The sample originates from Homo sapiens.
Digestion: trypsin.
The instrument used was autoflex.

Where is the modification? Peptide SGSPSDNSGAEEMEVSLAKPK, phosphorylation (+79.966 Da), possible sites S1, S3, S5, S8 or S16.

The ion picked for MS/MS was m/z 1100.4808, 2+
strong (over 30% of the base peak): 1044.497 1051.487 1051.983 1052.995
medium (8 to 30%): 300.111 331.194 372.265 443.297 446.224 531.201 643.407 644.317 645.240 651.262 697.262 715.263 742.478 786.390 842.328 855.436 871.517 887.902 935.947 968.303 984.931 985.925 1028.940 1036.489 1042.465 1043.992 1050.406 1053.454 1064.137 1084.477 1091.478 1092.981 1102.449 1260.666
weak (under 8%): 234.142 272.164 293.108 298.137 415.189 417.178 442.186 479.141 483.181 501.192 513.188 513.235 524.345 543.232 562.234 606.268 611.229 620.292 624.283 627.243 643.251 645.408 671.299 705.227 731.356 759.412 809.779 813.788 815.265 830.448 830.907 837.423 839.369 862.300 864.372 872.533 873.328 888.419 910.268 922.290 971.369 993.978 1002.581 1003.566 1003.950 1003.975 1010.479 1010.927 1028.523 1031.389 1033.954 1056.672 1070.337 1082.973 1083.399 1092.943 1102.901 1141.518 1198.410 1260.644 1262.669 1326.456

The signal assigned to b6 at 531.201 and b7 at 645.240 is compatible with S8 and not with S5. It is S8, and not S3, that fits b6 at 531.201, b7 at 645.240 and y18^2 at 984.931. b6 at 531.201, b7 at 645.240 and y18^2 at 984.931 can be matched with the modification on S8, but not with it on S1. The modification is placed on S8, which gives SGSPSDNS(ph)GAEEMEVSLAKPK.

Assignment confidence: 98%
Fragment matches: 372.265: y3; 443.297: y4; 513.188: b6-18; 531.201: b6; 627.243: b7-18; 643.407: y6; 645.240: b7; 742.478: y7; 786.390: y15-98^2; 842.328: b10-98; 871.517: y8; 922.290: b10-18; 935.947: y18-98^2; 971.369: b11-98; 984.931: y18^2; 1002.581: y9; 1051.487: parent-98^2; 1051.983: parent-98^2 M+1; 1091.478: parent-18^2; 1198.410: b12; 1260.644: y11